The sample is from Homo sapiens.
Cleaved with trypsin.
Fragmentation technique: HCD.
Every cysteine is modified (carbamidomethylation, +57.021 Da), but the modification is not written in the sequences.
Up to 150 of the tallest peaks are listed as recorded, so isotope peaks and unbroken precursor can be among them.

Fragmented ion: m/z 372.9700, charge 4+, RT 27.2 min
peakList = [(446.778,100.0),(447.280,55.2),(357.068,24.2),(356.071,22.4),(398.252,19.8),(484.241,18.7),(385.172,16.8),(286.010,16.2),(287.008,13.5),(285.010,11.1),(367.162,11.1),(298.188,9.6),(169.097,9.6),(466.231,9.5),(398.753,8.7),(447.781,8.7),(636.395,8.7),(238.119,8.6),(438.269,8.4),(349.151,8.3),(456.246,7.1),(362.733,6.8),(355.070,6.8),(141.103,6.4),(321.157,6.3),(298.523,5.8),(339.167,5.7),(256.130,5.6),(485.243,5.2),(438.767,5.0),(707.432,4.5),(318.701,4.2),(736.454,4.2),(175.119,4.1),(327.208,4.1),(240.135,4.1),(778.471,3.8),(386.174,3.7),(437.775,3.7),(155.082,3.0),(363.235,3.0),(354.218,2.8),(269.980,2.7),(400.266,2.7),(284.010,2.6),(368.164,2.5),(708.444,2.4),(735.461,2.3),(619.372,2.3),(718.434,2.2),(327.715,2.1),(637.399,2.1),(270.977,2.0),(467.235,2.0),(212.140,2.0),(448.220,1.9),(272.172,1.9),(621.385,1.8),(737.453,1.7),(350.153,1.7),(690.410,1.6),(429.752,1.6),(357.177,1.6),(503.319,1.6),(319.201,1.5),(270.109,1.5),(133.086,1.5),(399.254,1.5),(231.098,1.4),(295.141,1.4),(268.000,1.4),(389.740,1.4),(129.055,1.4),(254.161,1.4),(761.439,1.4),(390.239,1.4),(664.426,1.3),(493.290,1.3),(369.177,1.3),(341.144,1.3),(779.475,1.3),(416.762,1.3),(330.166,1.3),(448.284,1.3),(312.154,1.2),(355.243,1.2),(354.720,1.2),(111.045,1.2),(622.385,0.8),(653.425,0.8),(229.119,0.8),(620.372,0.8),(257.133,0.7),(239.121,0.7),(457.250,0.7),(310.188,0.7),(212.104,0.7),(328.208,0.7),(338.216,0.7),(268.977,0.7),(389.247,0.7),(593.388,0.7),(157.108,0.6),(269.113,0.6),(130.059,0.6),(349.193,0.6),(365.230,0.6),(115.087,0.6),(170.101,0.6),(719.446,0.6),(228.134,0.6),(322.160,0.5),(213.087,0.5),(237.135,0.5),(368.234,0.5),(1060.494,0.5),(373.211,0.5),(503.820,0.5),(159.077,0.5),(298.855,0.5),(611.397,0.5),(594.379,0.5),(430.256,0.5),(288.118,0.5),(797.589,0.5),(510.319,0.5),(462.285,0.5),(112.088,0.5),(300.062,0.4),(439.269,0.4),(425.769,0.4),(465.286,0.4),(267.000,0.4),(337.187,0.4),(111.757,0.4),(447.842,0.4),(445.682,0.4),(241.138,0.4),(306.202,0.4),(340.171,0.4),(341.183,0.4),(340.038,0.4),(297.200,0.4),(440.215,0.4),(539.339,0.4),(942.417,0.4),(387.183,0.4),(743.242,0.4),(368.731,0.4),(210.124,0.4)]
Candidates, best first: {"PGTEVIPAAPRKPR": 0.90}
Modifications: none
Formula: C66H113N21O18
Theoretical neutral mass: 1487.8572 Da
Order not fixed by the main ion series: P1-G2, P10-R11
Ion assignments: R-NH3 immonium 112.088, internal PA-CO 141.103, b2 155.082, y1-H2O 157.108, internal GT 159.077, internal PA 169.097, internal PA M+1 170.101, y1 175.119, internal TE-H2O 213.087, a3 228.134, internal EV 229.119, internal TE 231.098, b3-H2O 238.119, b3-H2O M+1 239.121, internal PAA 240.135, internal PAA M+1 241.138, y2-H2O 254.161, b3 256.130, b3 M+1 257.133, internal GTE-H2O 270.109, y2 272.172, internal GTE 288.118, y8+++ 298.188, y8+++ M+1 298.523, y8+++ M+2 298.855, internal TEV-H2O 312.154, y5-NH3++ 318.701, y5-NH3++ M+1 319.201, internal TEV 330.166, internal PAAP 337.187, y6-NH3++ 354.218, y6-NH3++ M+1 354.720, a4 357.177, y6++ 362.733, y6++ M+1 363.235, b4-H2O 367.162, b4-H2O M+1 368.164, b4 385.172, b4 M+1 386.174, y7-NH3++ 389.740, y7-NH3++ M+1 390.239, y7++ 398.252, y7++ M+1 398.753, y7++ M+2 399.254, y3 400.266, y8-NH3++ 438.269, y8-NH3++ M+1 438.767, y8-NH3++ M+2 439.269, y8++ 446.778, y8++ M+1 447.280, y8++ M+2 447.781, y8++ M+3 448.284, a5 456.246, a5 M+1 457.250, b5-H2O 466.231, b5-H2O M+1 467.235, b5 484.241, b5 M+1 485.243, internal PAAPR 493.290, y9++ 503.319, y9++ M+1 503.820, y4-NH3 539.339, internal PAAPRK 621.385, internal PAAPRK M+1 622.385, y5-NH3 636.395, y5-NH3 M+1 637.399, y5 653.425, y6-NH3 707.432, y7-NH3 778.471, y7-NH3 M+1 779.475